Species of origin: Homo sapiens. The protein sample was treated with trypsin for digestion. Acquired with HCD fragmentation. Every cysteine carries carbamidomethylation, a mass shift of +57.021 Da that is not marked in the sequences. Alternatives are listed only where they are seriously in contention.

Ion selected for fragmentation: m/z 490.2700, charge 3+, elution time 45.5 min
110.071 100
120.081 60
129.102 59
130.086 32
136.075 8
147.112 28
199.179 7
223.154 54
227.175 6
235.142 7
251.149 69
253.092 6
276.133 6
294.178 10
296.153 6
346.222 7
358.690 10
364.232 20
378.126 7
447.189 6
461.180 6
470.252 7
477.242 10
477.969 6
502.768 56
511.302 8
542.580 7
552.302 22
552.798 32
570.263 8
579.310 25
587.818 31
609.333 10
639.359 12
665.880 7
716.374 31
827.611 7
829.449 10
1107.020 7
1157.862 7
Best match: HLIFQLHDVAFK via the M+1 peak, probability 0.90
Mods: none
Elemental formula: C71H106N18O16
Theoretical neutral mass: 1466.8034 Da
Matched intensity: 89%
Bond coverage: 11 of 11
Order not fixed by the main ion series: none
Annotated peaks: 110.071 immonium H, 120.081 immonium F, 129.102 y_1-H2O, 130.086 y_1-NH3, 147.112 y_1, 199.179 internal LI-CO, 223.154 a_2, 227.175 internal LI, 251.149 b_2, 253.092 internal HD, 276.133 internal FQ, 294.178 y_2, 346.222 b_3-H2O, 358.690 y_6++, 364.232 b_3, 470.252 y_8-H2O++, 502.768 b_8++, 511.302 b_4, 552.302 b_9++, 552.798 y_9++, 579.310 y_5, 587.818 b_10++, 609.333 y_10++, 639.359 b_5, 665.880 y_11++, 716.374 y_6, 829.449 y_7